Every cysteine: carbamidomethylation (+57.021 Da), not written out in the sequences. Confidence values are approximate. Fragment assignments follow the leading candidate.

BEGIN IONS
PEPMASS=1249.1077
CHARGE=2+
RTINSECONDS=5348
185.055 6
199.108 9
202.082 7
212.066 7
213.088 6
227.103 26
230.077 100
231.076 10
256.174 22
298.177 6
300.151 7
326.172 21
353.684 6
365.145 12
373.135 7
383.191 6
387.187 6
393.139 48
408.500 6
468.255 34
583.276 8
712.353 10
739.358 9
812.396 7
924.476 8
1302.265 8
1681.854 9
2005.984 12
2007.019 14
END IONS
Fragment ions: 230.08 [b2] | 393.14 [b3] | 365.15 [a3] | 2005.98 [y16] | 583.28 [y4-NH3] | 212.07 [b2-H2O] | 202.08 [a2]
Possible sequences:
  NDYVHALVAYFNIEFTRCHK - 60%
Observed mass: 2496.201 Da

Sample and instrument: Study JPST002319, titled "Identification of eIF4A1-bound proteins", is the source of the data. Sample from Homo sapiens. The study identifies proteins bound to the translation initiation factor eIF4A1 in HEK293 cells. Lysates from unlabelled naive cells and heavy-labelled cells expressing SBP-tagged eIF4A1 were subjected to streptavidin pulldown and pooled for a single SILAC LC-MS/MS analysis. Experimental condition: strain: HEK293; material: cells; extract: streptavidin pulldown; silac mix: light naive cells vs heavy SBP-tagged eIF4A1-expressing cells. Digestion protease: trypsin. The spectra were recorded on Q Exactive.